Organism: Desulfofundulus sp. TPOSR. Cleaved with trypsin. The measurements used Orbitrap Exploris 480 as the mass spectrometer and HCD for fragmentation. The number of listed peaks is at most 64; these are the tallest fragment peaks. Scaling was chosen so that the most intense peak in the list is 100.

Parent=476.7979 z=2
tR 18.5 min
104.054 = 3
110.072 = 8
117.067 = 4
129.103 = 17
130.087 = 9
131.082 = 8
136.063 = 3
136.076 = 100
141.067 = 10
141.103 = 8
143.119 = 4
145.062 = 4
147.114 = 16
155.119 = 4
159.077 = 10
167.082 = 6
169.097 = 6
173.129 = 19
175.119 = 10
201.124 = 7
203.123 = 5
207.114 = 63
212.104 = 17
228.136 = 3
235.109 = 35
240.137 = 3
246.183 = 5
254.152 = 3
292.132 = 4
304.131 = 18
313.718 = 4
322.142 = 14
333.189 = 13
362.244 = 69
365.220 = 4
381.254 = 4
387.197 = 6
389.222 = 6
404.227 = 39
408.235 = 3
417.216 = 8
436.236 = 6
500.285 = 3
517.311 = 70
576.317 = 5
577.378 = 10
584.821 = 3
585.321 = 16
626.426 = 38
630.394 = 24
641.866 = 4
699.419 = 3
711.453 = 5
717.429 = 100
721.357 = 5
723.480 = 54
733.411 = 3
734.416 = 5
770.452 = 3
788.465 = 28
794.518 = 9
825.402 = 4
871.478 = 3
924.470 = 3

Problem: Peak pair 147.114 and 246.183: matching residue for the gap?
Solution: With a residue mass of 99.068, valine (V) matches the gap of 99.069.

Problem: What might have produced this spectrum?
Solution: ASAPPVALVK, 0.99

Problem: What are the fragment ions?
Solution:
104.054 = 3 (?)
110.072 = 8 (?)
117.067 = 4 (?)
129.103 = 17 (y1-18)
130.087 = 9 (y1-17)
131.082 = 8 (a2)
136.063 = 3 (?)
136.076 = 100 (?)
141.067 = 10 (b2-18)
141.103 = 8 (?)
143.119 = 4 (?)
145.062 = 4 (?)
147.114 = 16 (y1)
155.119 = 4 (?)
159.077 = 10 (b2)
167.082 = 6 (?)
169.097 = 6 (?)
173.129 = 19 (?)
175.119 = 10 (?)
201.124 = 7 (?)
203.123 = 5 (?)
207.114 = 63 (?)
212.104 = 17 (b3-18)
228.136 = 3 (?)
235.109 = 35 (?)
240.137 = 3 (?)
246.183 = 5 (y2)
254.152 = 3 (?)
292.132 = 4 (?)
304.131 = 18 (?)
313.718 = 4 (y6(2+))
322.142 = 14 (?)
333.189 = 13 (?)
362.244 = 69 (y7(2+))
365.220 = 4 (int. APPV)
381.254 = 4 (int. PVAL)
387.197 = 6 (?)
389.222 = 6 (?)
404.227 = 39 (?)
408.235 = 3 (?)
417.216 = 8 (?)
436.236 = 6 (?)
500.285 = 3 (?)
517.311 = 70 (?)
576.317 = 5 (b7-18)
577.378 = 10 (int. PPVALV)
584.821 = 3 (?)
585.321 = 16 (?)
626.426 = 38 (y6)
630.394 = 24 (?)
641.866 = 4 (?)
699.419 = 3 (?)
711.453 = 5 (?)
717.429 = 100 (?)
721.357 = 5 (?)
723.480 = 54 (y7)
733.411 = 3 (?)
734.416 = 5 (?)
770.452 = 3 (?)
788.465 = 28 (b9-18)
794.518 = 9 (y8)
825.402 = 4 (?)
871.478 = 3 (?)
924.470 = 3 (?)